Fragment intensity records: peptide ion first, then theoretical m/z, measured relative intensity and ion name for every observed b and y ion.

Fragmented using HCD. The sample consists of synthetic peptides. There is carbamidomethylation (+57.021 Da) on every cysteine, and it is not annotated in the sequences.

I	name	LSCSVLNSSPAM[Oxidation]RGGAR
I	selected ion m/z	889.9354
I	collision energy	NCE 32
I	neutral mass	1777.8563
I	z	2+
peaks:
175.119, int 100 [y1]
201.123, int 18 [b2]
360.199, int 44 [y4]
361.154, int 13 [b3]
448.186, int 19 [b4]
547.254, int 35 [b5]
660.339, int 12 [b6]
666.346, int 16 [y13 2+]
709.862, int 13 [y14 2+]
774.381, int 21 [b7]
833.393, int 13 [y16 2+]
861.413, int 14 [b8]
1116.535, int 10 [b11]
1119.532, int 15 [y11]
//

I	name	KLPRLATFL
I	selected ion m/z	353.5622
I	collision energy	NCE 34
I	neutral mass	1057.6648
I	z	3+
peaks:
132.102, int 100 [y1]
242.186, int 7 [b2]
248.174, int 4 [b4 2+]
279.170, int 5 [y2]
304.716, int 3 [b5 2+]
340.234, int 9 [b6 2+]
390.758, int 12 [b7 2+]
464.292, int 1 [b8 2+]
608.424, int 5 [b5]
679.461, int 10 [b6]
780.509, int 13 [b7]
//

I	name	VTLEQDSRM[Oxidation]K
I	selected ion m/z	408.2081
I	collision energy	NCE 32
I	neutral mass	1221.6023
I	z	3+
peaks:
147.113, int 81 [y1]
201.123, int 92 [b2]
269.144, int 29 [y4 2+]
390.687, int 24 [y6 2+]
450.249, int 11 [y3]
455.208, int 83 [y7 2+]
511.750, int 100 [y8 2+]
537.281, int 82 [y4]
562.274, int 51 [y9 2+]
652.308, int 82 [y5]
780.367, int 95 [y6]
909.409, int 96 [y7]
//

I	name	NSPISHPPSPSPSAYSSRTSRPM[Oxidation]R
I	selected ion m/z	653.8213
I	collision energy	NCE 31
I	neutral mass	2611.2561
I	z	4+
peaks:
175.119, int 5 [y1]
202.082, int 23 [b2]
299.135, int 3 [b3]
367.185, int 1 [b7 2+]
412.219, int 2 [b4]
419.207, int 2 [y3]
499.251, int 4 [b5]
504.584, int 12 [y13 3+]
547.280, int 2 [y9 2+]
551.270, int 5 [b11 2+]
565.946, int 6 [y15 3+]
594.957, int 3 [y16 3+]
599.796, int 4 [b12 2+]
627.307, int 14 [y17 3+]
628.812, int 4 [y10 2+]
636.310, int 10 [b6]
659.658, int 100 [y18 3+]
664.330, int 1 [y11 2+]
678.831, int 2 [b14 2+]
705.345, int 6 [y19 3+]
707.846, int 3 [y12 2+]
734.355, int 8 [y20 3+]
756.373, int 14 [y13 2+]
760.362, int 4 [b15 2+]
772.050, int 3 [y21 3+]
799.889, int 3 [y14 2+]
804.401, int 50 [y22 3+]
830.416, int 2 [b8]
833.412, int 6 [y23 3+]
848.415, int 10 [y15 2+]
891.931, int 5 [y16 2+]
940.458, int 12 [y17 2+]
988.984, int 27 [y18 2+]
1101.532, int 2 [b11]
//

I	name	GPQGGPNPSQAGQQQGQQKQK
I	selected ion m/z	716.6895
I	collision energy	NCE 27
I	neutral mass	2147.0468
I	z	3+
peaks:
147.113, int 2 [y1]
155.081, int 10 [b2]
275.171, int 3 [y2]
283.140, int 11 [b3]
340.162, int 11 [b4]
397.183, int 10 [b5]
403.266, int 2 [y3]
486.765, int 3 [y8 2+]
531.325, int 3 [y4]
579.305, int 3 [y10 2+]
608.279, int 7 [b7]
614.823, int 6 [y11 2+]
678.853, int 2 [y12 2+]
705.331, int 9 [b8]
716.405, int 8 [y6]
722.369, int 2 [y13 2+]
770.895, int 39 [y14 2+]
827.916, int 3 [y15 2+]
844.464, int 3 [y7]
876.443, int 49 [y16 2+]
904.954, int 35 [y17 2+]
933.464, int 100 [y18 2+]
972.522, int 2 [y8]
997.494, int 21 [y19 2+]
1001.478, int 3 [b20 2+]
1228.639, int 2 [y11]
//

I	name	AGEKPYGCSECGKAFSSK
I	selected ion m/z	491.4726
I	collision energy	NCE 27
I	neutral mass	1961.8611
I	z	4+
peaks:
129.066, int 12 [b2]
147.113, int 6 [y1]
420.850, int 5 [y11 3+]
432.189, int 3 [b8 2+]
439.857, int 2 [y12 3+]
442.718, int 6 [y8 2+]
483.256, int 6 [b5]
507.240, int 6 [y9 2+]
526.562, int 6 [y14 3+]
539.282, int 3 [y5]
550.756, int 22 [y10 2+]
569.261, int 17 [y15 3+]
612.275, int 17 [y16 3+]
630.771, int 12 [y11 2+]
631.282, int 100 [y17 3+]
646.320, int 4 [b6]
659.282, int 13 [y12 2+]
703.341, int 4 [b7]
724.399, int 3 [y7]
740.813, int 3 [y13 2+]
789.340, int 50 [y14 2+]
//